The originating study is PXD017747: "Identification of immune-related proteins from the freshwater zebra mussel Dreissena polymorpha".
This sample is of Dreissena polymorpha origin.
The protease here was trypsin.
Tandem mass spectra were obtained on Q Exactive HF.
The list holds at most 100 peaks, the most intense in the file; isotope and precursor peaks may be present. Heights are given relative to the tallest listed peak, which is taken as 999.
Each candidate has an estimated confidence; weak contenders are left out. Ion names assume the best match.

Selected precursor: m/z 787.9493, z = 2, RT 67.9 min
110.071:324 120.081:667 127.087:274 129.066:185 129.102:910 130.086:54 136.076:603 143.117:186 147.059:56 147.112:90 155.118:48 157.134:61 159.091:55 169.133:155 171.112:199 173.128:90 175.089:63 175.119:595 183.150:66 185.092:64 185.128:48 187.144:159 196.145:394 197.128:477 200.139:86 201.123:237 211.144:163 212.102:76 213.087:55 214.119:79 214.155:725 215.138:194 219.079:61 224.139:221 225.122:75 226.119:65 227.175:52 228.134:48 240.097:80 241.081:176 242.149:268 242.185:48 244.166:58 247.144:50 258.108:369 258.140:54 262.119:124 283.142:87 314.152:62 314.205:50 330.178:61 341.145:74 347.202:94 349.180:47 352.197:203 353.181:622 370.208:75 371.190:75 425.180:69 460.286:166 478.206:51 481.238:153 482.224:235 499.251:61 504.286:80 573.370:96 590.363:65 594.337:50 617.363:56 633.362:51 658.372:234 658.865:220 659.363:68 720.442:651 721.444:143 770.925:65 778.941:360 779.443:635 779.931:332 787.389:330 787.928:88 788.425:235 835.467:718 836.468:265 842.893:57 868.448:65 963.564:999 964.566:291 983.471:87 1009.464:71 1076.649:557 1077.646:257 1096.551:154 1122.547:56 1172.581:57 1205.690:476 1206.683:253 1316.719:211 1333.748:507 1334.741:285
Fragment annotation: Imm-F = 120.081; y_1 = 175.119; int(LT-CO) = 187.144; int(LT-H2O) = 197.128; a_2 = 214.155; int(LT) = 215.138; b_2-H2O = 224.139; b_2-NH3 = 225.122; int(LL) = 227.175; int(QE-H2O) = 240.097; b_2 = 242.149; int(IK) = 242.185; int(QE) = 258.108; y_3-NH3 = 330.178; y_3 = 347.202; b_3-H2O = 352.197; b_3-NH3 = 353.181; b_3 = 370.208; int(IQE) = 371.190; y_4 = 460.286; b_4-H2O = 481.238; b_4-NH3 = 482.224; b_4 = 499.251; y_5 = 573.370; y_10-H2O++ = 594.337; y_11-H2O++ = 658.372; y_11-NH3++ = 658.865; y_11-NH3++ M+1 = 659.363; y_6 = 720.442; y_6 M+1 = 721.444; precursor-H2O++ = 778.941; precursor-NH3++ = 779.443; y_7 = 835.467; y_7 M+1 = 836.468; y_8 = 963.564; y_8 M+1 = 964.566; y_9 = 1076.649; y_9 M+1 = 1077.646; y_10 = 1205.690; y_10 M+1 = 1206.683; y_11-NH3 = 1316.719; y_11 = 1333.748; y_11 M+1 = 1334.741
Candidates, best first:
1) QIQEIKDFLLTAR (confidence 99%)
Calculated mass: 1573.8828 Da | Error: +0.8 ppm | Intensity explained: 63%